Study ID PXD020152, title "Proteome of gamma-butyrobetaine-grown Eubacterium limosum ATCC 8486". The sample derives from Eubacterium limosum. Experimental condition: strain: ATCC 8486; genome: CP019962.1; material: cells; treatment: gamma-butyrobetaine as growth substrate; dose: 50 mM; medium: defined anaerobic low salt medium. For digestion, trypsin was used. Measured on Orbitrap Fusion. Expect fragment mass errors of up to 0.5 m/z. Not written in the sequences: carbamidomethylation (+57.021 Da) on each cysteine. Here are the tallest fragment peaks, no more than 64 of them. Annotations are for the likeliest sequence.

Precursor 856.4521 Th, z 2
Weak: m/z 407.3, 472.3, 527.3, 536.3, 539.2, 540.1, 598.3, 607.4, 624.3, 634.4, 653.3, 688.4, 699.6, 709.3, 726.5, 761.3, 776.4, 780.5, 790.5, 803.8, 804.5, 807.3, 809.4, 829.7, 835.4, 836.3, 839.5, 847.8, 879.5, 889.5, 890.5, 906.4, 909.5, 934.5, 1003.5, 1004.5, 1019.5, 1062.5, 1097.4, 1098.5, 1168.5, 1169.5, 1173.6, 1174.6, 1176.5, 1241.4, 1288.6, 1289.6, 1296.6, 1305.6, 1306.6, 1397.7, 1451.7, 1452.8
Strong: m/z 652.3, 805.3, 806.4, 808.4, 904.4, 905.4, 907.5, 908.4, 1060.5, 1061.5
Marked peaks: [(407.3, "y3"), (536.3, "y4"), (607.4, "y5"), (805.3, "y7"), (904.4, "y8"), (1003.5, "y9"), (1060.5, "y10"), (1173.6, "y11"), (1288.6, "y12"), (1451.7, "y13"), (726.5, "y13²⁺"), (539.2, "b4"), (652.3, "b5"), (709.3, "b6"), (808.4, "b7"), (907.5, "b8"), (1004.5, "b9"), (1176.5, "b11"), (1305.6, "b12"), (634.4, "b5-H2O"), (790.5, "b7-H2O"), (889.5, "b8-H2O"), (624.3, "a5"), (780.5, "a7"), (879.5, "a8"), (540.1, "b4 13C"), (653.3, "b5 13C"), (806.4, "y7 13C"), (809.4, "b7 13C"), (890.5, "b8-H2O 13C"), (905.4, "y8 13C"), (908.4, "b8 13C"), (1061.5, "y10 13C"), (1174.6, "y11 13C"), (1289.6, "y12 13C"), (1306.6, "b12 13C"), (1452.8, "y13 13C")]
Ranking: {"FLYDIGVVPTAEPYK": "99%"}
PTMs: none; Molecular formula: C83H122N16O23; Share of listed intensity explained: 80%; Backbone bonds with an ion: 11 of 14; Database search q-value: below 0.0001; Taxon: Eubacterium limosum; Precursor neutral mass: 1710.890 Da; Residues whose order the peaks leave open: F1-L2, P13-K15